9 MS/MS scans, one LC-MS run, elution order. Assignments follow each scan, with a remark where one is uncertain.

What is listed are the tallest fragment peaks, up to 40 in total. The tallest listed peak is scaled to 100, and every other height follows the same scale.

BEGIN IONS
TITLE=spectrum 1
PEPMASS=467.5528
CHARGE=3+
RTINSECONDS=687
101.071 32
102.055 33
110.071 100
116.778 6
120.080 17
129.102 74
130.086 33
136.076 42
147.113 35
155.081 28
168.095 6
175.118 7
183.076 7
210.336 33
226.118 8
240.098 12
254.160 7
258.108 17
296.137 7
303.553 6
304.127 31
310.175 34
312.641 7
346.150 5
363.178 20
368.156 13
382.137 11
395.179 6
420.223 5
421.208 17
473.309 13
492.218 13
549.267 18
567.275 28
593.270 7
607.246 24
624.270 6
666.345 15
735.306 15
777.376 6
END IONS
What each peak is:
147.113  y1
310.175  y2
567.275  y4
666.345  y5
226.118  b2
363.178  b3
492.218  b4
607.246  b5
304.127  b5++
735.306  b6
368.156  b6++
129.102  y1-H2O
130.086  y1-NH3
420.223  y3-H2O
421.208  y3-NH3
549.267  y4-H2O
777.376  y6-NH3
346.150  b3-NH3
240.098  int. EQ-H2O
258.108  int. EQ
382.137  int. HED
101.071  immonium Q
102.055  immonium E
110.071  immonium H
136.076  immonium Y
Call: (+26)-AQHEDQVEQYK
Certainty: fairly confident, 90%
Not ruled out: none
Cleavages seen: 8 of 10; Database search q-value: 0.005; Measured neutral mass: 1399.637 Da

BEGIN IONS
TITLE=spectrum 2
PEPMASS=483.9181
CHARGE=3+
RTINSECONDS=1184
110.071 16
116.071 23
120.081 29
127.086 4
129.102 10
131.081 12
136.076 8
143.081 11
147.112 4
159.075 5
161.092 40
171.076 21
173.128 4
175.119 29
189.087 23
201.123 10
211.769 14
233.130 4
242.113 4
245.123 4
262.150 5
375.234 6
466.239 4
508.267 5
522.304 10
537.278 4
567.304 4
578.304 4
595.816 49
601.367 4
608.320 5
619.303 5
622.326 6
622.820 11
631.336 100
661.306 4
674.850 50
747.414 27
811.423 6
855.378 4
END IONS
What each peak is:
175.119  y1
262.150  y2
375.234  y3
522.304  y4
747.414  y6
567.304  y9++
595.816  y10++
631.336  y11++
674.850  y12++
189.087  b2
245.123  y2-NH3
508.267  y8-NH3++
622.326  y11-H2O++
622.820  y11-NH3++
171.076  b2-H2O
242.113  b3-H2O
161.092  a2
131.081  int. SA-CO
159.075  int. SA
173.128  int. IS-CO
201.123  int. IS
120.081  immonium F
Call: TSAGTRQ(deam)PQFISR
Certainty: fairly confident, 95%
Not ruled out: none
Cleavages seen: 9 of 12; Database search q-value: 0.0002; Measured neutral mass: 1448.732 Da

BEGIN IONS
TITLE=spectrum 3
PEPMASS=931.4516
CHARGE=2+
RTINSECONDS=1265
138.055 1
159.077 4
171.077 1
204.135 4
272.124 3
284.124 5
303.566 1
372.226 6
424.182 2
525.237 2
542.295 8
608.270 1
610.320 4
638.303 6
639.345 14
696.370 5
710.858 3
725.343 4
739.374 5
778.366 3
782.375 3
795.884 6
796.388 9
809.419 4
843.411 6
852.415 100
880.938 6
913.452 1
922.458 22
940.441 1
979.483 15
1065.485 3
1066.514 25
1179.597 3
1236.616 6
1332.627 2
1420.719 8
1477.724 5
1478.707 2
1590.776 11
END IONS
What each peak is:
204.135  y2
372.226  y4
542.295  y6
639.345  y7
696.370  y8
809.419  y9
922.458  y10
979.483  y11
1066.514  y12
1179.597  y13
1236.616  y14
1420.719  y16
710.858  y16++
1477.724  y17
739.374  y17++
1590.776  y18
795.884  y18++
852.415  y19++
880.938  y20++
159.077  b2
272.124  b3
796.388  b9
940.441  b11
843.411  y19-H2O++
424.182  b5-H2O
608.270  b7-H2O
778.366  b9-H2O
171.077  int. GP(ox)
284.124  int. GP(ox)P(ox)
Call: TGP(ox)P(ox)GPSGISGP(ox)P(ox)GPP(ox)GPAGK
Certainty: leaning, 75%
Not ruled out: none
Measured neutral mass: 1860.889 Da

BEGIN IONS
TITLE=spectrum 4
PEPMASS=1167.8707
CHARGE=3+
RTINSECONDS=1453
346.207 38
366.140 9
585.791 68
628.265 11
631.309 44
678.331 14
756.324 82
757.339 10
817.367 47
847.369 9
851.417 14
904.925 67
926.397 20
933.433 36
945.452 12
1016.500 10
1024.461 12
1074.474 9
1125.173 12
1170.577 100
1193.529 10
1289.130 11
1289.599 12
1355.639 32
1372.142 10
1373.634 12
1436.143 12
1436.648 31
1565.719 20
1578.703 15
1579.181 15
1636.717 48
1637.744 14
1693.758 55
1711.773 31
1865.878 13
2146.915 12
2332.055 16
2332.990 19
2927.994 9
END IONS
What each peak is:
346.207  y4
631.309  y7
817.367  y9
945.452  y10
1016.500  y11
1170.577  y13
585.791  y13++
1355.639  y15
678.331  y15++
1711.773  y19
904.925  y20++
1865.878  y21
933.433  y21++
1373.634  y31++
1125.173  y37+++
756.324  b8
926.397  b10
1193.529  b13
1565.719  b17
1636.717  b18
1693.758  b19
847.369  b19++
2146.915  b24
2332.055  b26
1436.143  b32++
1578.703  b35++
628.265  int. P(ox)GDRGE
1436.648  b32++ isotope
Call: GAP(ox)GDRGEP(ox)GPP(ox)GPAGFAGPP(ox)GADGQPGAKGEP(ox)GDAGAK
Certainty: doubtful, 35%
Not ruled out: none
Measured neutral mass: 3500.590 Da

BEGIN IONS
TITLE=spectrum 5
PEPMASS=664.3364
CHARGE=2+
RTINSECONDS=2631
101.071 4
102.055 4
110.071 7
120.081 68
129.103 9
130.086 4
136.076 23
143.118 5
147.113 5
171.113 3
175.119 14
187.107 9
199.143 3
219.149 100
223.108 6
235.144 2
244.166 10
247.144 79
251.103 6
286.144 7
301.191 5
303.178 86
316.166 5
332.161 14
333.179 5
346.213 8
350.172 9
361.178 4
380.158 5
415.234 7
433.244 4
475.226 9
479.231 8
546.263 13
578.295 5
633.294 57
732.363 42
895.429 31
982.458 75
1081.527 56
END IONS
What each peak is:
175.119  y1
303.178  y2
475.226  y4
546.263  y5
633.294  y6
732.363  y7
895.429  y8
982.458  y9
1081.527  y10
247.144  b2
346.213  b3
433.244  b4
415.234  b4-H2O
578.295  b5-H2O
219.149  a2
187.107  int. VS
199.143  int. VV
223.108  int. SY-CO
251.103  int. SY
332.161  int. VSY-H2O
350.172  int. VSY
101.071  immonium Q
120.081  immonium F
136.076  immonium Y
Call: FVVSYVSAGN(deam)QR
Certainty: confident, 98%
Not ruled out: none
Cleavages seen: 9 of 11; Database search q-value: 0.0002; Measured neutral mass: 1326.658 Da

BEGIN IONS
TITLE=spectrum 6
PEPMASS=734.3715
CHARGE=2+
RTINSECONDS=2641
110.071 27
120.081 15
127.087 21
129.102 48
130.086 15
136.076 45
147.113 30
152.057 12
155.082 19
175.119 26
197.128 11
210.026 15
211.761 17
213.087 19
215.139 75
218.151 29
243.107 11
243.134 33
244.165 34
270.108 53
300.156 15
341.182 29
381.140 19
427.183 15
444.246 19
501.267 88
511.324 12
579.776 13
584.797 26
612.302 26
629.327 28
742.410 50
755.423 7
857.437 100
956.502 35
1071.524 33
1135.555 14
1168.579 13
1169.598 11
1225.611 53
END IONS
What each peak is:
147.113  y1
218.151  y2
444.246  y4
501.267  y5
629.327  y6
742.410  y7
857.437  y8
956.502  y9
1071.524  y10
1168.579  y11
584.797  y11++
1225.611  y12
243.134  b2
300.156  b3
129.102  y1-H2O
130.086  y1-NH3
612.302  y6-NH3
215.139  a2
127.087  int. GP-CO
155.082  int. GP
213.087  int. PD
270.108  int. GPD
427.183  int. PDVD
Call: LEGPDVDLQGPEAK
Certainty: confident, 99%
Not ruled out: none
Cleavages seen: 11 of 13; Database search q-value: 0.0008; Measured neutral mass: 1466.728 Da

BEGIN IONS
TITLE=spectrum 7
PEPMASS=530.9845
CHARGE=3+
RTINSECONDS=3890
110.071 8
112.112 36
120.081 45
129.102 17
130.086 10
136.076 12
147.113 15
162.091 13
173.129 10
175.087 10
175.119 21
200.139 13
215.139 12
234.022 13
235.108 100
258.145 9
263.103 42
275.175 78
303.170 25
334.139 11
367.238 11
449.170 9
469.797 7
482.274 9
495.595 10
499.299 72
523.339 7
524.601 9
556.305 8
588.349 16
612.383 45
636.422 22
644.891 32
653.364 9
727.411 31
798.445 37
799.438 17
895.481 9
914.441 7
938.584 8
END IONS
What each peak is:
147.113  y1
275.175  y2
556.305  y5
653.364  y6
588.349  y11++
644.891  y12++
303.170  b2
938.584  b8
469.797  b8++
129.102  y1-H2O
130.086  y1-NH3
258.145  y2-NH3
162.091  a1
136.076  immonium Y
Call: (+26)-YLIVVRPAPPPSQK
Certainty: doubtful, 35%
Not ruled out: none
Measured neutral mass: 1589.932 Da

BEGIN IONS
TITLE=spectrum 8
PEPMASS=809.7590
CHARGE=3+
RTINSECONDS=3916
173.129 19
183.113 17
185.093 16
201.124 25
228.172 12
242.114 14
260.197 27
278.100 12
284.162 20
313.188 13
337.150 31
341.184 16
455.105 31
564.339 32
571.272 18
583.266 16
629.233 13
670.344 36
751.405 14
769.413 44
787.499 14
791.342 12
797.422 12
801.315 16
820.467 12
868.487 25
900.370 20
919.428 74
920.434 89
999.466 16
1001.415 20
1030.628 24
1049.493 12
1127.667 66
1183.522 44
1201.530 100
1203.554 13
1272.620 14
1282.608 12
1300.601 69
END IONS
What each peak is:
260.197  y2
787.499  y7
1030.628  y10
1127.667  y11
564.339  y11++
201.124  b2
797.422  b8
999.466  b10
1201.530  b12
1300.601  b13
183.113  b2-H2O
284.162  b3-H2O
1183.522  b12-H2O
1282.608  b13-H2O
173.129  a2
185.093  int. PS
228.172  int. VK
242.114  int. PSG
341.184  int. VPSG
571.272  int. PSGVTE
Call: VTTVASHTSDSDVPSGVTEVVVKL
Certainty: fairly confident, 90%
Not ruled out: none
Cleavages seen: 8 of 23; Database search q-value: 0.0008; Measured neutral mass: 2426.255 Da

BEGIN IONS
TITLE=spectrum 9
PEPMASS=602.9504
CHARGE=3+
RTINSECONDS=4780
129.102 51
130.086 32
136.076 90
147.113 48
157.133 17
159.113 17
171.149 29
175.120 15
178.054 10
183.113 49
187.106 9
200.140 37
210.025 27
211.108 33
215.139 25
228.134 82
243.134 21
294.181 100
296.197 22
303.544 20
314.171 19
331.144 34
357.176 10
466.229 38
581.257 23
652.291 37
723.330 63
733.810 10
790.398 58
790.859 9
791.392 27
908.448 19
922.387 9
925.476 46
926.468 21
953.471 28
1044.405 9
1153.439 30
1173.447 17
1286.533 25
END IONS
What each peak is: none
Call: no confident match
Measured neutral mass: 1805.829 Da

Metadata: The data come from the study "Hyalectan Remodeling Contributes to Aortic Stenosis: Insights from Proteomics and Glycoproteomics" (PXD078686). The sample under study is from Homo sapiens. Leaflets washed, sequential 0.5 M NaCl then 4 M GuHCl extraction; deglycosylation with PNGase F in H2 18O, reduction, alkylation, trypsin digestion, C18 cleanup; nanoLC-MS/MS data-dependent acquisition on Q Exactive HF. Sample conditions: material: aortic valve leaflet; extract: 4 M guanidine hydrochloride extract (core matrisome), deglycosylated. Protein digestion was performed with trypsin. Instrument: Q Exactive HF (fragmentation by HCD).